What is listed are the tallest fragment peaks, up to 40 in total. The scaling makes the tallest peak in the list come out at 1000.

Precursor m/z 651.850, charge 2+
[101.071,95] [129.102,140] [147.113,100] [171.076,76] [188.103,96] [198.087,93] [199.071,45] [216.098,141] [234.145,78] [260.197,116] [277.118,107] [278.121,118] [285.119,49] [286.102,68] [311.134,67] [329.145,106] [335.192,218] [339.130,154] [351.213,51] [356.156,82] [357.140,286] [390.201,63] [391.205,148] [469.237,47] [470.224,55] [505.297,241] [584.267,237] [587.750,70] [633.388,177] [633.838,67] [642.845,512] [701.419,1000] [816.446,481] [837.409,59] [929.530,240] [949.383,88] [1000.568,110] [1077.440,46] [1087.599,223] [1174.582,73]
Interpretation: QSSALDPVGITSK
Confidence in the match: 0.99
Modifications: none
Share of listed intensity explained: 76%
Backbone bonds with an ion: 9 of 12
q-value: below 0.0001
Organism: Akkermansia muciniphila
Measured neutral mass: 1301.685 Da
Matched peaks: y1 = 147.113 | y2 = 234.145 | y3 = 335.192 | y5 = 505.297 | y7 = 701.419 | y7^2 = 351.213 | y8 = 816.446 | y9 = 929.530 | y10 = 1000.568 | y11 = 1087.599 | b2 = 216.098 | y1-H2O = 129.102 | b2-H2O = 198.087 | b2-NH3 = 199.071 | b3-H2O = 285.119 | b3-NH3 = 286.102 | b4-H2O = 356.156 | b4-NH3 = 357.140 | b5-H2O = 469.237 | b5-NH3 = 470.224 | b6-H2O = 584.267 | b9-H2O = 837.409 | a1 = 101.071 | a2 = 188.103 | precursor-H2O^2 = 642.845

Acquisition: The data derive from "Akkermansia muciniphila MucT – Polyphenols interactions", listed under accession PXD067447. Source species: Akkermansia muciniphila ATCC BAA-835. Sample conditions: strain: MucT (ATCC BAA-835); material: cells; medium: basal medium; treatment: vehicle control; time: 21 h. Digestion: trypsin. Setup: Orbitrap Exploris 480, HCD.